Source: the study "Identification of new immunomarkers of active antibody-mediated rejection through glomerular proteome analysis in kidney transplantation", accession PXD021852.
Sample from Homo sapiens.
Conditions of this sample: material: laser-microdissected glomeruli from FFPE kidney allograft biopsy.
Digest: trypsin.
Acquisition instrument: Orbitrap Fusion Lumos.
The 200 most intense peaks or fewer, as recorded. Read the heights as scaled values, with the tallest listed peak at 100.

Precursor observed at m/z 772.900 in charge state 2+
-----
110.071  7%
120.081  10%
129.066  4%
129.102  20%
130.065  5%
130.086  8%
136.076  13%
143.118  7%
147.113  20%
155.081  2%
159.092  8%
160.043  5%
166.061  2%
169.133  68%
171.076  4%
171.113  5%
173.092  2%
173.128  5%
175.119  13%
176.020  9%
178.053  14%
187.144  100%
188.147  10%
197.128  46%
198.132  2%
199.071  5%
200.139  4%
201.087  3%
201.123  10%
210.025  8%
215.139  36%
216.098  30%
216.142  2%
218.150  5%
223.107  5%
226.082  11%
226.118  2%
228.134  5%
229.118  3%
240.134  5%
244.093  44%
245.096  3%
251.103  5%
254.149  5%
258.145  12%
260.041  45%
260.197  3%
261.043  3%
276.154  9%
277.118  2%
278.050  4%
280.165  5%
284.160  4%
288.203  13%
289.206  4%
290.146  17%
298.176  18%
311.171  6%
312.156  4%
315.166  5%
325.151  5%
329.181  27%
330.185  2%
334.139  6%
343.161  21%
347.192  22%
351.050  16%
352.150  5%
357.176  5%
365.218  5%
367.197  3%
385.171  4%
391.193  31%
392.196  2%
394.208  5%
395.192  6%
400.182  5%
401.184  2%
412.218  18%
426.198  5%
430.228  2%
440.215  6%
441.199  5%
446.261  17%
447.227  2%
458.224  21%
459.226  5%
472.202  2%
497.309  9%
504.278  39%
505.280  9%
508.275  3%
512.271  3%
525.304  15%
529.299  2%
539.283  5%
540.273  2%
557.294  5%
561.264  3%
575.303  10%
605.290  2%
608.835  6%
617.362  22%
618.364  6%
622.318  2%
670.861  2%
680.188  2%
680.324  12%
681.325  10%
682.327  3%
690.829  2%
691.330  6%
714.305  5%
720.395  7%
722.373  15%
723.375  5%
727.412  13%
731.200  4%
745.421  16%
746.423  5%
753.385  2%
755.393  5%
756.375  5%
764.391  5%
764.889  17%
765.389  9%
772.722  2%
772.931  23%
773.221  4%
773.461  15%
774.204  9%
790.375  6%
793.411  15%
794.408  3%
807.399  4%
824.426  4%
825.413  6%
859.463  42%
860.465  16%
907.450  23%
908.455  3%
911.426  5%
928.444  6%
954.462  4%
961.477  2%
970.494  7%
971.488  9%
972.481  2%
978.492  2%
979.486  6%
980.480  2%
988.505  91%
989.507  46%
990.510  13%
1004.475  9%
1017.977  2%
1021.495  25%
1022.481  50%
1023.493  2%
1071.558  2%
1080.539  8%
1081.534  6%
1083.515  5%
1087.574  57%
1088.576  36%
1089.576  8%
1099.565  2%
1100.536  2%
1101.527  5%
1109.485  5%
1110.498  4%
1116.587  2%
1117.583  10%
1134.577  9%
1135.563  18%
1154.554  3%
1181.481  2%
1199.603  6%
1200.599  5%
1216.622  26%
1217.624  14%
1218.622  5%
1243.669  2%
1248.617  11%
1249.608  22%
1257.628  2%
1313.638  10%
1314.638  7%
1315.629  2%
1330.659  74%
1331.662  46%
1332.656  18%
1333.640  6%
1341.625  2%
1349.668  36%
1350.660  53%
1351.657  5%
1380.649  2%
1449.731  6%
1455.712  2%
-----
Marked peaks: 290.146 y_2 +RD, 391.193 y_3 +T, 504.278 y_4 +L, 617.362 y_5 +I, 745.421 y_6 +Q, 859.463 y_7 +N, 988.505 y_8 +E, 1087.574 y_9 +V, 1216.622 y_10 +E, 1330.659 y_11 +N, 722.373 y_12²⁺ +I, 215.139 b_2 +TI, 329.181 b_3 +N, 458.224 b_4 +E, 557.294 b_5 +V, 928.444 b_8 +ENQ, 727.412 y_6-H2O, 970.494 y_8-H2O, 971.488 y_8-NH3, 1313.638 y_11-NH3, 197.128 b_2-H2O, 311.171 b_3-H2O, 312.156 b_3-NH3, 440.215 b_4-H2O, 441.199 b_4-NH3, 539.283 b_5-H2O, 187.144 a_2, 430.228 a_4, 529.299 a_5, 764.391 parent-NH3²⁺, 200.139 int. IN-CO, 201.123 int. EV-CO, 216.098 int. NE-CO, 226.082 int. NE-H2O, 228.134 int. IN, 229.118 int. EV, 244.093 int. NE, 325.151 int. NEV-H2O, 343.161 int. NEV, 357.176 int. INE, 472.202 int. NEVE, 188.147 a_2+i, 198.132 b_2-H2O+i, 216.142 b_2+i, 245.096 int. NE+i, 330.185 b_3+i, 392.196 y_3+i, 459.226 b_4+i, 505.280 y_4+i, 618.364 y_5+i, 746.423 y_6+i, 860.465 y_7+i, 989.507 y_8+i, 990.510 y_8+2i, 1088.576 y_9+i, 1089.576 y_9+2i, 1217.624 y_10+i, 1218.622 y_10+2i, 1314.638 y_11-NH3+i, 1331.662 y_11+i, 1332.656 y_11+2i
Best hit: TINEVENQILTRD - very strong
Modified residues: none
Monoisotopic mass: 1543.7842 Da
Backbone bonds with an ion: 11 of 12
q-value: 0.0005
Observed mass: 1543.785 Da
Order taken from the database: R12-D13